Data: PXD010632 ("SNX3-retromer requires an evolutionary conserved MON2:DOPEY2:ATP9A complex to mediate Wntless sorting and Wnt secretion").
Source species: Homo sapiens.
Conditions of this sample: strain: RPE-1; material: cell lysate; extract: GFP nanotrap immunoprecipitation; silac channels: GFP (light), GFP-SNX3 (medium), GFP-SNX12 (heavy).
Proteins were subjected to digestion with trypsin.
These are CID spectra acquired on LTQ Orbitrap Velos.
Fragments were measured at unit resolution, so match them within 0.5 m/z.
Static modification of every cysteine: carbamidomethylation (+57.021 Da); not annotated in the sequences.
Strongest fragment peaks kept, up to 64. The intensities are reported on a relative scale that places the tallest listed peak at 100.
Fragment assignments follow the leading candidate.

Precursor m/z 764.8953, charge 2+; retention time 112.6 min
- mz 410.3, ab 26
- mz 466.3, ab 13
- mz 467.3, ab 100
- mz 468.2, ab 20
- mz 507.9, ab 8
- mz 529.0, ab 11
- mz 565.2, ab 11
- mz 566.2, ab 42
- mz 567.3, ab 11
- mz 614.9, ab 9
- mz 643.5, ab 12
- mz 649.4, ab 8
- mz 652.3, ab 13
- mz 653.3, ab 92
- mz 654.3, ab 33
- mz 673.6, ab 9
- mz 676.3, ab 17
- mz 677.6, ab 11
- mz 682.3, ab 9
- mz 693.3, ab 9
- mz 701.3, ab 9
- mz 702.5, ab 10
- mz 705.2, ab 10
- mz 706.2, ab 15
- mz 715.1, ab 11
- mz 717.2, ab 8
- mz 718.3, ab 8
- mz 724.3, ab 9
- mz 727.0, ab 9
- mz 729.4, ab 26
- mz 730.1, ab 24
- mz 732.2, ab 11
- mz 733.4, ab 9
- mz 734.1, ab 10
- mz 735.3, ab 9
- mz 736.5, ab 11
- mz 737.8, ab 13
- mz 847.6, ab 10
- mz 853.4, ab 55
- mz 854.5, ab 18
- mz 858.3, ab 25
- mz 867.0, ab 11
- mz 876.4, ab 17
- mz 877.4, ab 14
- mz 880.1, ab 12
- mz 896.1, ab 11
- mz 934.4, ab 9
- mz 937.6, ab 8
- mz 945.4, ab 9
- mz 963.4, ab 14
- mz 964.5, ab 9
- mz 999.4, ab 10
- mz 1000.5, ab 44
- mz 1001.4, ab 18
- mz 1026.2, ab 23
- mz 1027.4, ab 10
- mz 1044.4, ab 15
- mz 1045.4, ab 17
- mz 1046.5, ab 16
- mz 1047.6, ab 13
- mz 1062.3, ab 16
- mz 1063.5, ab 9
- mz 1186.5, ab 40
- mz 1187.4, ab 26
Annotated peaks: 410.3 [y3+], 467.3 [y4+], 566.2 [y5+], 653.3 [y6+], 853.4 [y8+], 1000.5 [y9+], 565.2 [y10++], 1186.5 [y11+], 643.5 [y12++], 736.5 [y13++], 676.3 [b6+], 876.4 [b8+], 963.4 [b9+], 858.3 [b8-H2O+], 945.4 [b9-H2O+], 468.2 [y4+ iso1], 567.3 [y5+ iso1], 654.3 [y6+ iso1], 854.5 [y8+ iso1], 964.5 [b9+ iso1], 1001.4 [y9+ iso1], 1187.4 [y11+ iso1]
Rank 1: GWVGEFSLSVGPQR(+10) - confident
Mods: a heavy SILAC label on R14
Monoisotopic mass: 1527.7709 Da
Intensity explained: 57%
Cleavages seen: 10 of 13
From protein: 182 kDa tankyrase-1-binding protein (TNKS1BP1, Q9C0C2)
Protein positions: 1085-1098
Taxon: Homo sapiens
Observed mass: 1527.776 Da
Stretches of unproven order: S7-L8, P12-R14